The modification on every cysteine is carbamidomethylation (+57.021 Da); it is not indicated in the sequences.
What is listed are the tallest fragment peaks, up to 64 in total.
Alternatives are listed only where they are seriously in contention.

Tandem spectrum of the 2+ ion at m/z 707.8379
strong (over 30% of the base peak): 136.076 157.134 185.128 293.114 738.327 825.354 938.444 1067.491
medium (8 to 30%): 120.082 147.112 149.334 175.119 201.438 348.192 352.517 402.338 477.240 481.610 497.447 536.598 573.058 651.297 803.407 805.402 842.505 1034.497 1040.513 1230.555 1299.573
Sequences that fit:
1. AIYELSSSNSESK, 0.99
Modifications: none
Elemental formula: C59H95N15O25
Monoisotopic mass: 1413.6624 Da
Explained intensity: 68%
Backbone bonds with an ion: 7 of 12
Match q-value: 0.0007
From protein: Tetratricopeptide repeat-containing protein (SAMN05444388_1117, A0A1M5T6F1)
Taxon: Flavobacterium johnsoniae
Peptide ends: one end was not made by the enzyme
Matched peaks: 136.076 imm Y; 147.112 y1; 157.134 a2; 185.128 b2; 293.114 YE internal; 348.192 b3; 477.240 b4; 651.297 y6; 738.327 y7; 825.354 y8; 938.444 y9; 1034.497 b10-H2O; 1067.491 y10; 1230.555 y11

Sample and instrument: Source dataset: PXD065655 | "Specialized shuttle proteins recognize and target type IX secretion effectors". Organism: Flavobacterium johnsoniae. Experimental condition: strain: CJ1827 (streptomycin-resistant derivative of ATCC 17061); material: cell lysate; medium: Casitone Yeast Extract (CYE); extract: anti-GFP co-immunoprecipitation after DSSO cross-linking. The enzyme used for digestion was trypsin. MS used: Q Exactive Plus. Peaks come from MaxQuant's processed lists, in which most multiply charged fragments are given as 1+.